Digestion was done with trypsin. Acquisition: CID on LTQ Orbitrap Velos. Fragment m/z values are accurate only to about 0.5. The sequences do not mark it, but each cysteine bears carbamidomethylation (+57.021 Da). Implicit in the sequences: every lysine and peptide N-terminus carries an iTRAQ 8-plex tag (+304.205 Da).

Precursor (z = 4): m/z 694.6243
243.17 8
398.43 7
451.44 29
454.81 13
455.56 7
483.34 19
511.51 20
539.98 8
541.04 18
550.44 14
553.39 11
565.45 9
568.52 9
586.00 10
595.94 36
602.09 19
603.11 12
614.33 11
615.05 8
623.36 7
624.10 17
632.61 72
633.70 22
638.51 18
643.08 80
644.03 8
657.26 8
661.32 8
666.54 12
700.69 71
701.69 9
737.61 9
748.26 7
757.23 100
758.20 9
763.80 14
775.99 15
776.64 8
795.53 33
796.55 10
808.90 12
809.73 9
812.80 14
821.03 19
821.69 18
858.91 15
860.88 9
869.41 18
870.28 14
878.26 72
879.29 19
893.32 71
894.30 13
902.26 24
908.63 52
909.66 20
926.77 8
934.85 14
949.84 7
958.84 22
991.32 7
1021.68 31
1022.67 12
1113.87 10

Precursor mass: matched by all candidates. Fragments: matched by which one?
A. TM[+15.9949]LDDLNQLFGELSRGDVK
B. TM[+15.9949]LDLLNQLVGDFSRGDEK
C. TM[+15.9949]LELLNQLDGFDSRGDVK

TM[+15.9949]LELLNQLDGFDSRGDVK, listed as C. Matched b and y ions by option: 9 for A, 7 for B and 21 for C.

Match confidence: firm
Peak assignments:
y11²⁺: 757.23
y9²⁺: 643.08
b8²⁺: 632.61
y13²⁺: 878.26
y10²⁺: 700.69
b5: 908.63
b4: 795.53
b6: 1021.68
y1: 451.44
b5 M+1: 909.66
y6²⁺: 483.34
y12²⁺: 821.03
a3: 638.51
y7²⁺: 541.04
y2: 550.44
y14²⁺: 934.85
b6 M+1: 1022.67
b3: 666.54
b2: 553.39
b17²⁺: 1113.87
b4 M+1: 796.55
y13³⁺: 586.00
b10-H2O²⁺: 737.61
y15³⁺: 661.32
y15²⁺: 991.32
b4²⁺: 398.43
b14²⁺: 949.84